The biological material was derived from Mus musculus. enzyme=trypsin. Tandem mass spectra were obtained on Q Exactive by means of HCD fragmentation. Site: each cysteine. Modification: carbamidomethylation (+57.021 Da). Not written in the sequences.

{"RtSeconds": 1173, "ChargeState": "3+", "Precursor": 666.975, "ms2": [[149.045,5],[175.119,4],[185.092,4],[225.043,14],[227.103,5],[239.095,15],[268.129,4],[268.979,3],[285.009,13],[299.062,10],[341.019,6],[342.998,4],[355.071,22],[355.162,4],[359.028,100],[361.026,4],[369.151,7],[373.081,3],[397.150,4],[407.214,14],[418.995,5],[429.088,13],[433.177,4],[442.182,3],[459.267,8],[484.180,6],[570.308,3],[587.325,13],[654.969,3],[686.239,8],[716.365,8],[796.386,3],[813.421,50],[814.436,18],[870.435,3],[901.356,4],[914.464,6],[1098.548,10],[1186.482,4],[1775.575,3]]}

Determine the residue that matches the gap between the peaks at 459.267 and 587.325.
Observed difference: 128.058. Matching residue: glutamine (Q). Residue mass: 128.059.

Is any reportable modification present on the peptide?
Negative.

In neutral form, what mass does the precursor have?
Applying (m/z − 1.00728) × 3 yields 1997.903 Da.

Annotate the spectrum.
175.119: y1
459.267: y4
587.325: y5
716.365: y6
813.421: y7
407.214: y7^2+
914.464: y8
1098.548: y10
870.435: y16^2+
397.150: b4
484.180: b5
686.239: b7
901.356: b9
1186.482: b12
570.308: y5-17
796.386: y7-17
442.182: b9-18^2+
369.151: a4
355.162: int. PEQ

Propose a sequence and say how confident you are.
GSDHSSDKSPSTPEQGVQR, probability 0.99

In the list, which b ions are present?
b4, b5, b7, b9 and b12.

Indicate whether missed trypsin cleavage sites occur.
Missed cleavages: 1; C-terminal to K8.